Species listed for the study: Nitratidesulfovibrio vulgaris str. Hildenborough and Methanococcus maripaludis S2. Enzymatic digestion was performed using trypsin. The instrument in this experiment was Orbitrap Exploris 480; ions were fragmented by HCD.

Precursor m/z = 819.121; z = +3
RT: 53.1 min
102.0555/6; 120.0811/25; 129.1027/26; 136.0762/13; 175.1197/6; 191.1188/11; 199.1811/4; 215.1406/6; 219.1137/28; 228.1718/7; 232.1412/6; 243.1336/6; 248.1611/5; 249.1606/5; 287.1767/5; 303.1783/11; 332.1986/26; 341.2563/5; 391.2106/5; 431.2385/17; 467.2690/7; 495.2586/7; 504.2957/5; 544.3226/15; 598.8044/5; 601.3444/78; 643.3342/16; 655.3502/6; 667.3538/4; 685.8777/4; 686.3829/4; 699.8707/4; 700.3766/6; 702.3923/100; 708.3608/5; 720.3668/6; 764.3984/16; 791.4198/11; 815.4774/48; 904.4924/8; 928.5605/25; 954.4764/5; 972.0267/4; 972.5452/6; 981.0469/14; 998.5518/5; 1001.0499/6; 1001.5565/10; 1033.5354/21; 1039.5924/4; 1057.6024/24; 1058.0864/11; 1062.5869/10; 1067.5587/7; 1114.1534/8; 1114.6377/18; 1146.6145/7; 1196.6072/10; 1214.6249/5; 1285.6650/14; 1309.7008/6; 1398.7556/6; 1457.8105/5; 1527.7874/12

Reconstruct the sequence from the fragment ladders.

A precursor at m/z 819.121 with charge 3+ means a neutral mass of 2454.341 Da.

Stepping through the y ions from the C-terminus, beginning from water plus a proton (19.018):
y1 175.1197: +156.1019 = R
y2 232.1412: +57.0215 = G
y3 303.1783: +71.0371 = A
y4 431.2385: +128.0602 = Q
y5 544.3226: +113.0841 = L/I
y6 601.3444: +57.0218 = G
y7 702.3923: +101.0479 = T
y8 815.4774: +113.0851 = L/I
y9 928.5605: +113.0831 = L/I
y10 1057.6024: +129.0419 = E
y? 1457.8105: +400.2081 = an unresolved gap
From: last y ion; to: whole peptide (MH+); difference: 997.54 = an unresolved gap

For the b series, read from the N-terminus and start from a proton (1.007):
b2 219.1137: +218.1064 = a gap that may be A + F (this step gives no order)
b3 332.1986: +113.0849 = L/I
b4 495.2586: +163.0600 = Y
b? 998.5518: +503.2932 = an unresolved gap
b? 1214.6249: +216.0731 = a gap that may be D + T, or E + S (this step gives no order)
b? 1285.6650: +71.0401 = A
b? 1398.7556: +113.0906 = L/I
b? 1527.7874: +129.0318 = E

From these steps alone: (218.1064 Da)LY(503.2932 Da)(216.0731 Da)ALELLTGLQAGR. Read L as L or I.

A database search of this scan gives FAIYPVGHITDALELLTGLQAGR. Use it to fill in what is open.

FA accounts for the 218.1064 gap (calc. 218.106).
PVGHI accounts for the 503.2932 gap (calc. 503.286).
TD accounts for the 216.0731 gap (calc. 216.075).
Whole peptide: calculated 2454.327 Da, measured 2454.341.

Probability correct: 99%
Identified fragments: 175.12 y1+, 232.14 y2+, 303.18 y3+, 431.24 y4+, 544.32 y5+, 601.34 y6+, 702.39 y7+, 815.48 y8+, 928.56 y9+, 1057.60 y10+, 1457.81 y14+, 981.05 y19++, 1062.59 y20++, 219.11 b2+, 332.20 b3+, 495.26 b4+, 998.55 b9+, 1214.62 b11+, 1285.67 b12+, 643.33 b12++, 1398.76 b13+, 699.87 b13++, 1527.79 b14+, 764.40 b14++, 1039.59 y10-H2O+, 1196.61 b11-H2O+, 598.80 b11-H2O++, 191.12 a2+, 467.27 a4+, 215.14 int IT, 243.13 int LE, 391.21 int PVGH, 504.30 int PVGHI, 102.06 imm. E, 120.08 imm. F, 136.08 imm. Y, 700.38 b13++ M+1